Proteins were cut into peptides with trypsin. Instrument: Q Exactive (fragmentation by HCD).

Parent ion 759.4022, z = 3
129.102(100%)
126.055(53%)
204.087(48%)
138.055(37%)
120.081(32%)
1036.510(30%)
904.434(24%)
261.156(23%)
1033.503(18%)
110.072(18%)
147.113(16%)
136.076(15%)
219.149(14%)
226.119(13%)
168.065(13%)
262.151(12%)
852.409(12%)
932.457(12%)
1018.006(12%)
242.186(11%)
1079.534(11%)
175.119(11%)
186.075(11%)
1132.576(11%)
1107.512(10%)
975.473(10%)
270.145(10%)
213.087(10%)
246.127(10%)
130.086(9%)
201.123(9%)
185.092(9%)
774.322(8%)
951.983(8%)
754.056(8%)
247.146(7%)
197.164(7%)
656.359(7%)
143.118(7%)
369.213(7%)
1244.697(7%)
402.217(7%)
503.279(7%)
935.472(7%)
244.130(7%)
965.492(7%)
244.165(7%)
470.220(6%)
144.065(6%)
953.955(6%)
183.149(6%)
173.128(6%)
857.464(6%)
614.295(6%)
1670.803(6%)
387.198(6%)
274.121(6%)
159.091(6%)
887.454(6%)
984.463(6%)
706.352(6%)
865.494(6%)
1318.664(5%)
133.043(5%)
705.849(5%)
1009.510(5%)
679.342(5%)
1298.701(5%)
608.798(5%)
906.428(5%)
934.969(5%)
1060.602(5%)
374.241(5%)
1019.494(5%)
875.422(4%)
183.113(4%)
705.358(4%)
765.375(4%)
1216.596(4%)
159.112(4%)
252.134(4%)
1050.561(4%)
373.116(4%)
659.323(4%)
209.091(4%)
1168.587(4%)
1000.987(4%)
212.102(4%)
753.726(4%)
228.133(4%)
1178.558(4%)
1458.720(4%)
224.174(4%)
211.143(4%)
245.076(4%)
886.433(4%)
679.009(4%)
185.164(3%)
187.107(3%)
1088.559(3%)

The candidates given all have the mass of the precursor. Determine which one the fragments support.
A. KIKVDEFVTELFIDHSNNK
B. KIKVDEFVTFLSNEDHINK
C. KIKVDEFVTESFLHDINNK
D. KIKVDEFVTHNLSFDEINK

D.

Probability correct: 99%
Fragment annotation: 147.113 -> y1, 261.156 -> y2, 374.241 -> y3, 503.279 -> y4, 765.375 -> y6, 852.409 -> y7, 965.492 -> y8, 1079.534 -> y9, 1216.596 -> y10, 608.798 -> y10^2, 659.323 -> y11^2, 904.434 -> y15^2, 953.955 -> y16^2, 1018.006 -> y17^2, 679.009 -> y17^3, 242.186 -> b2, 1060.602 -> b9, 656.359 -> b11^2, 887.454 -> b15^2, 951.983 -> b16^2, 129.102 -> y1-18, 130.086 -> y1-17, 244.130 -> y2-17, 224.174 -> b2-18, 753.726 -> p-17^3, 110.072 -> imm H, 120.081 -> imm F, 679.342 -> y17^3 M+1, 754.056 -> p-17^3 M+1